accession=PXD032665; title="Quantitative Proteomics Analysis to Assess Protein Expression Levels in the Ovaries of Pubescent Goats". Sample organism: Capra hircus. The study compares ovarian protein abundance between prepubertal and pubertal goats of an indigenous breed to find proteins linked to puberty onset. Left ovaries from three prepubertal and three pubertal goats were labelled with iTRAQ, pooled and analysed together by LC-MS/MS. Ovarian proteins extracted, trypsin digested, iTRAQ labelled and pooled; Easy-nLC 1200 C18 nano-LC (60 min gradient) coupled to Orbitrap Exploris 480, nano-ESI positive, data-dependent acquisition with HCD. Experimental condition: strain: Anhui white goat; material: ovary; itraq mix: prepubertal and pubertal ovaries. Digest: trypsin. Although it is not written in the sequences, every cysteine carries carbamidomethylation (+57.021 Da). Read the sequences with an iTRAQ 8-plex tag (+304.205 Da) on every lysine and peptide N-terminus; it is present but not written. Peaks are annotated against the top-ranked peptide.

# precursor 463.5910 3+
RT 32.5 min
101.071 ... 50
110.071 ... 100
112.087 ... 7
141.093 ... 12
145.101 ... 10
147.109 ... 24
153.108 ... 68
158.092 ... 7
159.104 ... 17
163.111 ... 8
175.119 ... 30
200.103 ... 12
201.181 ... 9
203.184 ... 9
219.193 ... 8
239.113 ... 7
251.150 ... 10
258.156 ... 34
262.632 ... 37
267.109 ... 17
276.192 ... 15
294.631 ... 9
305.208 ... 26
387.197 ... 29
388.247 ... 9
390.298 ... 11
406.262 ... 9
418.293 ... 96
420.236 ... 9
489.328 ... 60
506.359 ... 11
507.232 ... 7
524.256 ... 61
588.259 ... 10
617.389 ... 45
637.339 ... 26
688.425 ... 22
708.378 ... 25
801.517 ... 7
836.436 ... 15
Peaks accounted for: imm. Q = 101.071; imm. H = 110.071; imm. R-NH3 = 112.087; y1-NH3 = 158.092; y1 = 175.119; int. AQ = 200.103; int. HE-CO = 239.113; int. LH = 251.150; y2-CH4SO = 258.156; y4-CH4SO++ = 262.632; int. HE = 267.109; y4++ = 294.631; y3-CH4SO = 387.197; a1 = 390.298; b1 = 418.293; b2 = 489.328; y4-CH4SO = 524.256; y4 = 588.259; b3 = 617.389; y5-CH4SO = 637.339; b4 = 688.425; y6-CH4SO = 708.378; b5 = 801.517; y7-CH4SO = 836.436
Proposed peptides:
1. LAQALHEM(ox)R [99%]
Mods: oxidation on M8
Formula: C52[13C]7H101N18[15N]O17S
Monoisotopic mass: 1387.7549 Da
Error: -2.7 ppm
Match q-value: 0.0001
Precursor neutral mass: 1387.751 Da
Order not shown by the fragments: H6-M8